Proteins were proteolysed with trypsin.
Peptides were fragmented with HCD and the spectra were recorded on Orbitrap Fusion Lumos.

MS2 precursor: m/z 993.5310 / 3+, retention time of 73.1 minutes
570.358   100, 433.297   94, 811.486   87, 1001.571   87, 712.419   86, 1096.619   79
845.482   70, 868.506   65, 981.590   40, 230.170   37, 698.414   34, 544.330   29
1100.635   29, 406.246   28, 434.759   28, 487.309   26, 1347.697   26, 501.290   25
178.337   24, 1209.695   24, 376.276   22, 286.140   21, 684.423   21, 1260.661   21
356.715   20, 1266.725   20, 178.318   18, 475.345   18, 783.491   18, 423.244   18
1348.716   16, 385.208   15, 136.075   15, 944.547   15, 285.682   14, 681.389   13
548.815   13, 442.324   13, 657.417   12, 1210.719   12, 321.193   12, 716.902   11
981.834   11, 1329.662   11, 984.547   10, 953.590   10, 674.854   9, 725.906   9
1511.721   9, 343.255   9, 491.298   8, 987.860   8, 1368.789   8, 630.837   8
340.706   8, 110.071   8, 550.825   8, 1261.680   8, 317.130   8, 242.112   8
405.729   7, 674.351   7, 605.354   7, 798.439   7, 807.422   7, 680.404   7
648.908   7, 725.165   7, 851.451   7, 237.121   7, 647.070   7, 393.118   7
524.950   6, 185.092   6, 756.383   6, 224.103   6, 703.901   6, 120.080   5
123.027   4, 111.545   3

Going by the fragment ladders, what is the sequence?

The neutral mass is 2977.571 Da for the 3+ precursor at m/z 993.5310.

From the C-terminus, the y series, with water plus one proton (19.018) as its origin:
y1 376.276: +357.258 = K(+229.16)
y2 433.297: +57.021 = G
y3 570.358: +137.061 = H
y4 698.414: +128.056 = Q
y5 845.482: +147.068 = F
y6 944.547: +99.065 = V
y7 1001.571: +57.024 = G
y8 1100.635: +99.064 = V
y9 1260.661: +160.026 = C(+57.02)
y10 1347.697: +87.036 = S
The gap from the last y ion to the whole peptide (MH+) is 1630.88, which corresponds to an open gap

Take a proton (1.007) as the start and read the b series from the N-terminus:
b2 487.309: +486.302 = a gap that may be E + K(+229.16) (this step gives no order)
b3 544.330: +57.021 = G
b5 712.419: +168.089 = a gap that may be A + P (this step gives no order)
b6 811.486: +99.067 = V
b7 868.506: +57.020 = G
b8 981.590: +113.084 = L/I
b9 1096.619: +115.029 = D
b10 1209.695: +113.076 = L/I
b11 1266.725: +57.030 = G

Given the precursor mass, the b ion at 1266.725 and the y ion at 1347.697 break bonds that are 365.16 apart: an open gap

The steps fix {486.302}G{168.089}VGLDLG{365.16}SC[Carbamidomethyl]VGVFQHGK[TMT6plex], where a mass stands for residues that they leave open. Mass does not tell L from I, so L stands for either.

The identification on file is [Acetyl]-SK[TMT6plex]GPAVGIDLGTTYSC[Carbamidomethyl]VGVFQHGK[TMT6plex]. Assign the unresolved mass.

The gap of 486.302 is [Acetyl]-SK[TMT6plex], calculated 486.300.
The gap of 168.089 is PA, calculated 168.090.
The gap of 365.16 is TTY, calculated 365.159.
The whole peptide comes to 2977.574 Da, against 2977.571 measured.

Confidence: 99%
Fragment matches:
110.071  Imm-H
120.080  Imm-F
136.075  Imm-Y
230.170  cleaved tag
285.682  y3++
286.140  GID internal
317.130  C[Carbamidomethyl]VG internal
321.193  b4++
356.715  b5++
376.276  y1
385.208  VGID internal
406.246  b6++
423.244  y5++
433.297  y2
434.759  b7++
487.309  b2
491.298  b8++
501.290  y7++
544.330  b3
548.815  b9++
550.825  y8++
570.358  y3
605.354  b10++
630.837  y9++
674.351  y10++
674.854  y10++ isotope
680.404  y4-H2O
681.389  y4-NH3
684.423  a5
698.414  y4
712.419  b5
725.906  b13-H2O++
783.491  a6
811.486  b6
845.482  y5
851.451  b15-NH3++
868.506  b7
944.547  y6
953.590  a8
981.590  b8
984.547  y7-NH3
987.860  parent-NH3+++
1001.571  y7
1096.619  b9
1100.635  y8
1209.695  b10
1260.661  y9
1266.725  b11
1347.697  y10